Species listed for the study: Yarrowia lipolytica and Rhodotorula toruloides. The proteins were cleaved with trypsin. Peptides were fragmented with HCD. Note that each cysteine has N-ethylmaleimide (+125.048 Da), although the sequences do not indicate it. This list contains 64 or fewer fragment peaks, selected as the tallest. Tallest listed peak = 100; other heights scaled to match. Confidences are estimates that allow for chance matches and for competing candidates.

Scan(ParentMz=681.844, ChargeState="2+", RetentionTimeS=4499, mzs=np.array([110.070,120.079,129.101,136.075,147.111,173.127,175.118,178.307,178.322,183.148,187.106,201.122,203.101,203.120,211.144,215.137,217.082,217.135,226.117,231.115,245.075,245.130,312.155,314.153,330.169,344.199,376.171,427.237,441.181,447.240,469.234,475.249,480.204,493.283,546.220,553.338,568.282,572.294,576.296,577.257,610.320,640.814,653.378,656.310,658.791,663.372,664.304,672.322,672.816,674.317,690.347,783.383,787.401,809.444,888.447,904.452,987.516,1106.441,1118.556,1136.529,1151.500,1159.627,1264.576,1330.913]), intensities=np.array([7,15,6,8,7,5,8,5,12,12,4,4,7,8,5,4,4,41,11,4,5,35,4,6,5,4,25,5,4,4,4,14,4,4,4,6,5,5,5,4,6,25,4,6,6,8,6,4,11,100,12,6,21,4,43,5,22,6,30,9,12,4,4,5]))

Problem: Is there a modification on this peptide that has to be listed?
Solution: No.

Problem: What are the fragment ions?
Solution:
  674.317 y6
  888.447 y8
  217.135 a2
  245.130 b2
  1118.556 y10
  376.171 b3
  987.516 y9
  787.401 y7
  475.249 b4
  183.148 LP-CO internal
  203.120 MV-CO internal
  147.111 y1
  129.101 y1-H2O
  656.310 y6-H2O
  576.296 b5
  211.144 LP internal
  173.127 VT-CO internal
  577.257 y5
  344.199 IMV internal
  215.137 TL internal
  231.115 MV internal
  201.122 VT internal
  441.181 PPMD internal
  480.204 y4

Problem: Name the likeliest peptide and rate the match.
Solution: MIMVTLPPMDSK
How sure: very high

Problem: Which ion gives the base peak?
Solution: The m/z 674.317 peak is y6, meaning the last 6 residues (PPMDSK), charge 1+.

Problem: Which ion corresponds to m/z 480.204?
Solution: The peak at m/z 480.204 is assigned to y4, which represents the last 4 residues (MDSK), charge 1+.